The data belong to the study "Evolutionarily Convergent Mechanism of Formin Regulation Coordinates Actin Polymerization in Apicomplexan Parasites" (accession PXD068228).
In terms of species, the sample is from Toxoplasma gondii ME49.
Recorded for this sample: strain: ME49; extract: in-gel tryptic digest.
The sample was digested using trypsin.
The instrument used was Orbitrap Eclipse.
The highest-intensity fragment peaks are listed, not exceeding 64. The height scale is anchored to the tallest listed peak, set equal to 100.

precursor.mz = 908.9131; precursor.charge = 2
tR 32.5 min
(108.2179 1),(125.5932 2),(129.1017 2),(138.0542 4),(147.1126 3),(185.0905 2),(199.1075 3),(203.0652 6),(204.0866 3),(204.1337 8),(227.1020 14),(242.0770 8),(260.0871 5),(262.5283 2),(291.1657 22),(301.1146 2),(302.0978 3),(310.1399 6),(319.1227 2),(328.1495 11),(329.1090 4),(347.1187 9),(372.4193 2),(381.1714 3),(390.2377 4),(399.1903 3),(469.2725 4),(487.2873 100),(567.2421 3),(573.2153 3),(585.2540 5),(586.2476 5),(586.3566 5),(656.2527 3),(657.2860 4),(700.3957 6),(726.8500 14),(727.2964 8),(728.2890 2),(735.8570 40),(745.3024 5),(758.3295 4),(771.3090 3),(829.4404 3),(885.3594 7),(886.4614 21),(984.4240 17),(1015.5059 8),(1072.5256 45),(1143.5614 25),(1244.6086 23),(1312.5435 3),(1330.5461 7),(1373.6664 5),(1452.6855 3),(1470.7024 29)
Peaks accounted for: y1 147.1126 | y2 204.1337 | y3 291.1657 | y4 390.2377 | y5 487.2873 | y6 586.3566 | y7 700.3957 | y8 829.4404 | y9 886.4614 | y10 1015.5059 | y11 1072.5256 | y12 1143.5614 | y13 1244.6086 | y14 1373.6664 | y15 1470.7024 | y15++ 735.8570 | b2 203.0652 | b3 260.0871 | b4 347.1187 | b6 573.2153 | b8 745.3024 | b14 1330.5461 | y1-H2O 129.1017 | y5-H2O 469.2725 | y15-H2O 1452.6855 | y15-H2O++ 726.8500 | b3-H2O 242.0770 | b4-H2O 329.1090 | b7-H2O 656.2527 | b8-H2O 727.2964 | a4 319.1227 | int(SP) 185.0905 | int(PE-CO) 199.1075 | int(PE) 227.1020 | int(GEN) 301.1146 | int(PET-H2O) 310.1399 | int(PET) 328.1495 | int(PETAGE) 585.2540
Possible peptides:
* DSGSPETAGEGENVPVSGK - 99%
Mods: none; Formula: C73H117N21O33; Monoisotopic mass: 1815.8123 Da; Error: -0.3 ppm; Bonds covered: 17 of 18; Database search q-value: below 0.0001; Protein: Uncharacterized protein (TGME49_221870, S8GJI9); Protein positions: 232-250; Taxon: Toxoplasma gondii